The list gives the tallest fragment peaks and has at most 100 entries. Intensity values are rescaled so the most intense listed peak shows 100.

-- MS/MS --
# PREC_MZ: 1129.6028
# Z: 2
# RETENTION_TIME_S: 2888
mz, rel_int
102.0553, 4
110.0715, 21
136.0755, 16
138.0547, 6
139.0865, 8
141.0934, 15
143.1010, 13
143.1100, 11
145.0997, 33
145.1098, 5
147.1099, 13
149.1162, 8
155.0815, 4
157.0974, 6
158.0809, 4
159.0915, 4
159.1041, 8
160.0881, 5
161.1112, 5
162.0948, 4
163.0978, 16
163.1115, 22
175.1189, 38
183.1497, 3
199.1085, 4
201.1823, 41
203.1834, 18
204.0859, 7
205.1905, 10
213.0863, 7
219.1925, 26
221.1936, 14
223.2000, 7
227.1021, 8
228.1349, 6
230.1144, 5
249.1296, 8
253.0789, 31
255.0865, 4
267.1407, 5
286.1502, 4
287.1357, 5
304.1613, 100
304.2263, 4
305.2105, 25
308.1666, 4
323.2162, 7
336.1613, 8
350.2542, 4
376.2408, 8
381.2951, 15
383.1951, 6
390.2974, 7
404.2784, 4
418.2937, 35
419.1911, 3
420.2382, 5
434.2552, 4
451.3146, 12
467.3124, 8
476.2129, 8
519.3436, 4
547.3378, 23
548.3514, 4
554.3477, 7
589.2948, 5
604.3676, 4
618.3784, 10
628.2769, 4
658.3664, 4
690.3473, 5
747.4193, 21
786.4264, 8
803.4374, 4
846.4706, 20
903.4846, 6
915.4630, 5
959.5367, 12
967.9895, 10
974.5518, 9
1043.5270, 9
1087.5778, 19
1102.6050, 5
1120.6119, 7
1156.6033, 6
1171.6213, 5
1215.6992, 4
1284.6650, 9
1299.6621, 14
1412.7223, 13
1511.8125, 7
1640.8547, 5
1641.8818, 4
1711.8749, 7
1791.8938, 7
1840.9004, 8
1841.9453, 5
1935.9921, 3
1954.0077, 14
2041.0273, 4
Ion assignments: 175.1189 [y1 +R]; 658.3664 [y5]; 786.4264 [y6 +Q]; 915.4630 [y7 +E]; 1043.5270 [y8 +Q]; 1156.6033 [y9 +L]; 1284.6650 [y10 +Q]; 1412.7223 [y11 +Q]; 1511.8125 [y12 +V]; 1640.8547 [y13 +E]; 1711.8749 [y14 +A]; 1840.9004 [y15 +E]; 418.2937 [b1 +(+304.21)-L]; 547.3378 [b2 +E]; 618.3784 [b3 +A]; 747.4193 [b4 +E]; 846.4706 [b5 +V]; 974.5518 [b6 +Q]; 1102.6050 [b7 +Q]; 1215.6992 [b8 +L]; 1954.0077 [b14-NH3]; 390.2974 [a1]; 519.3436 [a2]; 1120.6119 [parent-H2O^2+]; 102.0553 [Imm-E]; 305.2105 [tag ion]
Best match: (+304.21)-LEAEVQQLQEQNQQLR
Conf.: high, 99%
PTMs: an iTRAQ 8-plex tag on the N-terminus
Chemical formula: C88[13C]7H160N29[15N]O33
Precursor error: -2.6 ppm
Explained intensity: 29%
Backbone bonds with an ion: 12 of 15
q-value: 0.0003
Taxon: Penaeus vannamei
Order not shown by the fragments: N12-L15

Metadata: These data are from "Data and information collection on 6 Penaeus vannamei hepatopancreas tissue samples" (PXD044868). The sample material stems from Penaeus vannamei. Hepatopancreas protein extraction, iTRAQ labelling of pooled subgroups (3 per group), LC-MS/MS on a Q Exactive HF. Sample details: material: hepatopancreas; treatment: white spot syndrome virus infection; time: 12 h post infection. Cleavage enzyme: trypsin. Mass spectrometer used: Q Exactive HF.